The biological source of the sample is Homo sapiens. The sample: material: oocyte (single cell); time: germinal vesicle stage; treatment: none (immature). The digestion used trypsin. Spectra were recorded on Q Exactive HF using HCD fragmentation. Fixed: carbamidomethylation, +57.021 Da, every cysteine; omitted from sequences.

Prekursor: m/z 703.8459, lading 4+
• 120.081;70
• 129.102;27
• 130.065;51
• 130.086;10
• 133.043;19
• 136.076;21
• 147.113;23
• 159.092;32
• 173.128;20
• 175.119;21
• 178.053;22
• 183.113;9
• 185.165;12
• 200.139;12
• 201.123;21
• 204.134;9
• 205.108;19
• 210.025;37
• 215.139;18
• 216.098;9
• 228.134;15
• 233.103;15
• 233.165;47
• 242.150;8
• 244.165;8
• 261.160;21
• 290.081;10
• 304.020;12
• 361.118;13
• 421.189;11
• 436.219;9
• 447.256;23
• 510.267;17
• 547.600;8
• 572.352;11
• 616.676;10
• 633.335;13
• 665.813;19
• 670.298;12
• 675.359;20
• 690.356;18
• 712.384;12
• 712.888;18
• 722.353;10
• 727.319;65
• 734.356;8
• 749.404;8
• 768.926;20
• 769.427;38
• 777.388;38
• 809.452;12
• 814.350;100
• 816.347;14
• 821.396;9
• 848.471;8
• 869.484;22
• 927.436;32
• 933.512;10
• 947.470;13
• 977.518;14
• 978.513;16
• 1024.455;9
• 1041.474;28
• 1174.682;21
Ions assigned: F immonium 120.081, C(cam) immonium 133.043, SL-CO internal 173.128, y1+ 175.119, SL-H2O internal 183.113, NL-CO internal 200.139, SL internal 201.123, QS internal 216.098, NL internal 228.134, a2+ 233.165, LQ internal 242.150, b2+ 261.160, CE internal 290.081, CEA internal 361.118, b3+ 421.189, y4+ 510.267, b12++ 665.813, y5+ 670.298, b13++ 722.353, y6+ 727.319, b6+ 734.356, y7+ 814.350, y8+ 927.436, b8+ 947.470, y9-NH3+ 1024.455, y9+ 1041.474
ID: FLCEALGRPDGNLQSLNLSGCSFTR 99%
Theoretical neutral mass: 2811.3432 Da; Share of listed intensity explained: 47%; Cleavages seen: 13 of 24; Protein: NACHT, LRR and PYD domains-containing protein 13 (NLRP13, Q86W25); Location: 914-938; Species: Homo sapiens; Precursor neutral mass: 2811.354 Da; Order not shown by the fragments: F1-L2, E4-L6, G7-R8, P9-N12, Q14-L16, S22-T24